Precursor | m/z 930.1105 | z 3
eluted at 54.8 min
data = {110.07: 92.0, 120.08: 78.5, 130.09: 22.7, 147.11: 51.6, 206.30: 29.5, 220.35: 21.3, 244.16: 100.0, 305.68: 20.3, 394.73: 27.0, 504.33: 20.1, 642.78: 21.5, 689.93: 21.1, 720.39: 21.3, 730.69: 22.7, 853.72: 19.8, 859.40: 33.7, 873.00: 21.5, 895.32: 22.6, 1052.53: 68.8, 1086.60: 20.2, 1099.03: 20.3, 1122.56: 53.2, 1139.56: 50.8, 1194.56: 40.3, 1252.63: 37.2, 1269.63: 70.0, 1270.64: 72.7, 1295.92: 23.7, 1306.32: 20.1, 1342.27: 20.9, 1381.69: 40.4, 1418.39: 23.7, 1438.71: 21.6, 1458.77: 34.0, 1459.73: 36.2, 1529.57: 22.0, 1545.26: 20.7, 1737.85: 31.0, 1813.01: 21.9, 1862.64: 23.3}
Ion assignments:
- 110.07: H immonium
- 120.08: F immonium
- 130.09: y1-NH3
- 147.11: y1
- 244.16: y2
- 504.33: y4
- 1052.53: y9
- 1122.56: b9
- 1139.56: y10
- 1252.63: y11
- 1269.63: b10
- 1270.64: b10+i
- 1381.69: y12
Top candidate: IGRDQELYFFHELSPGSC[Carbamidomethyl]FFLPK with an M+1 precursor
Probability correct: 90%
Next best: none
Mods: carbamidomethylation on C18
Molecular formula: C131H187N31O35S
Source protein: Threonine--tRNA ligase 1, cytoplasmic (TARS1, P26639)
Stretches of unproven order: I1-F9, P15-F19, F20-L21

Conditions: Sample source (organism): Homo sapiens. The proteins underwent trypsin digestion. Fragmentation by HCD.